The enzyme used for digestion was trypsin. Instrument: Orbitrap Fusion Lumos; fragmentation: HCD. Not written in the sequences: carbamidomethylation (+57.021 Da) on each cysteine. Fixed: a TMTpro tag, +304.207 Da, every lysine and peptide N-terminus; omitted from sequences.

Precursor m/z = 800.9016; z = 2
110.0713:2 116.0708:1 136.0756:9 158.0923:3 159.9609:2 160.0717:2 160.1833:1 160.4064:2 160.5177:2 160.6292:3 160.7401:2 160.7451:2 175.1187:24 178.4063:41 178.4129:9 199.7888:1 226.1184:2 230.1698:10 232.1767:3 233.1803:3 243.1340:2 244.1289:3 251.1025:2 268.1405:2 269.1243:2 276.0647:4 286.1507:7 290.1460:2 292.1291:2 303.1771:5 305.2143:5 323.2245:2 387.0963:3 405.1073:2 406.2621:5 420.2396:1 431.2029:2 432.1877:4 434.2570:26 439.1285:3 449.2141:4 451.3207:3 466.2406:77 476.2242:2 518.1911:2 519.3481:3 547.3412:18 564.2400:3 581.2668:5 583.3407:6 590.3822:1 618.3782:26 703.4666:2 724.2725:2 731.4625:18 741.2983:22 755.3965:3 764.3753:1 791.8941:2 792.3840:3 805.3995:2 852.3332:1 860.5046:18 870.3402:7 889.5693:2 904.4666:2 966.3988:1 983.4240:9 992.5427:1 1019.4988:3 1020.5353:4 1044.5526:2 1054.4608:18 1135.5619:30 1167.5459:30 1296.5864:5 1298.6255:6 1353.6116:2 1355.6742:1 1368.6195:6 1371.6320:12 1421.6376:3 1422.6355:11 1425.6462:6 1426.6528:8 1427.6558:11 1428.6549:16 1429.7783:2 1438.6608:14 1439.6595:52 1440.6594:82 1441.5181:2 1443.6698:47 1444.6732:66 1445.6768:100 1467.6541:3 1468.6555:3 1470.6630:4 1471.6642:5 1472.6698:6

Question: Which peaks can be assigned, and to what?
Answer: y1 at 175.1187 | y2 at 303.1771 | y3 at 466.2406 | y4 at 581.2668 | y5 at 741.2983 | y6 at 870.3402 | y7 at 983.4240 | y8 at 1054.4608 | y9 at 1167.5459 | b1 at 434.2570 | b2 at 547.3412 | b3 at 618.3782 | b4 at 731.4625 | b5 at 860.5046 | b6 at 1020.5353 | b7 at 1135.5619 | b8 at 1298.6255 | y1-NH3 at 158.0923 | y2-NH3 at 286.1507 | y3-NH3 at 449.2141 | y4-NH3 at 564.2400 | y5-NH3 at 724.2725 | y6-H2O at 852.3332 | y7-NH3 at 966.3988 | a1 at 406.2621 | a2 at 519.3481 | a3 at 590.3822 | a4 at 703.4666 | a6 at 992.5427 | p-H2O²⁺ at 791.8941 | p-NH3²⁺ at 792.3840 | ECD-H2O internal at 387.0963 | ECD internal at 405.1073 | CDY internal at 439.1285 | LECD internal at 518.1911 | imm(Y) at 136.0756 | tag ion at 305.2143

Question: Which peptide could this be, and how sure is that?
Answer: ELALECDYQR
Reliability: 0.99